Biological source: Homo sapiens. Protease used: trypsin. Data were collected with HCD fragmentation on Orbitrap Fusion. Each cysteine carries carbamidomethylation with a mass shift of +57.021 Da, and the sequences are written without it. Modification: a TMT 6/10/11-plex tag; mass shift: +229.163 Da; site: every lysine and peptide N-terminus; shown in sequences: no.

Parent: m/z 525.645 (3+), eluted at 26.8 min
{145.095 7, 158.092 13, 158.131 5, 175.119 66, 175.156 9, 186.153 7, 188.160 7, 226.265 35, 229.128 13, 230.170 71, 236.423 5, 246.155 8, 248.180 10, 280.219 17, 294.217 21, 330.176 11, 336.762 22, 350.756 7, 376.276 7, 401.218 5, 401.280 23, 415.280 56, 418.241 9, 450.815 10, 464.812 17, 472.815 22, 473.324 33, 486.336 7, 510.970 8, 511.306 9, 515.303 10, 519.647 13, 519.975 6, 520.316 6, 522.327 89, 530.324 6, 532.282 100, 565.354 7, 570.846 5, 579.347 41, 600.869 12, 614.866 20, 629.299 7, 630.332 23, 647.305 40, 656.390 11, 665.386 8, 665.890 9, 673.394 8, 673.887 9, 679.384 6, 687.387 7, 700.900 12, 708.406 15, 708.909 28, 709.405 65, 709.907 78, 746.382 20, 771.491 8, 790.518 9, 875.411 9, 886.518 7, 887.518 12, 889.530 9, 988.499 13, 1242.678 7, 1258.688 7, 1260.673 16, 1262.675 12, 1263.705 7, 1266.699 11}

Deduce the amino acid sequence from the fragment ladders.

The 3+ precursor ion, m/z 525.645, has neutral mass 1573.913 Da.

y ladder (C-terminus first), start = water + proton (19.018):
y1 175.119: +156.101 = R
y2 246.155: +71.036 = A
y4 418.241: +172.086 = possibly A + T (order not shown)
y5 532.282: +114.041 = N
y6 647.305: +115.023 = maybe D
y7 746.382: +99.077 = V
y8 875.411: +129.029 = E
y9 988.499: +113.088 = L/I
From the last y ion to the intact peptide (MH+): 586.42 = K(+229.16) with the terminal +229.16

Sequence with mass gaps: KLEV[115.023]N[172.086]AR. Each L may be isoleucine.

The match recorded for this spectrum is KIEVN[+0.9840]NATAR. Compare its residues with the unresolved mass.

Gap 115.023 -> N[+0.9840] (115.027)
Gap 172.086 -> AT (172.085)
Calculated mass 1573.919 Da; observed 1573.913 Da.

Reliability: near certain, 99%
Identified fragments: y1 at 175.12, y2 at 246.16, y4 at 418.24, y5 at 532.28, y6 at 647.31, y7 at 746.38, y8 at 875.41, y9 at 988.50, b1++ at 294.22, b2++ at 350.76, b3++ at 415.28, b4++ at 464.81, b5++ at 522.33, b6++ at 579.35, b7++ at 614.87, b8++ at 665.39, b9++ at 700.90, y1-NH3 at 158.09, y2-NH3 at 229.13, y3-NH3 at 330.18, y4-NH3 at 401.22, y6-H2O at 629.30, b8-H2O++ at 656.39, precursor-H2O+++ at 519.65, precursor-NH3+++ at 519.98, whole tag at 230.17, b8++ isotope at 665.89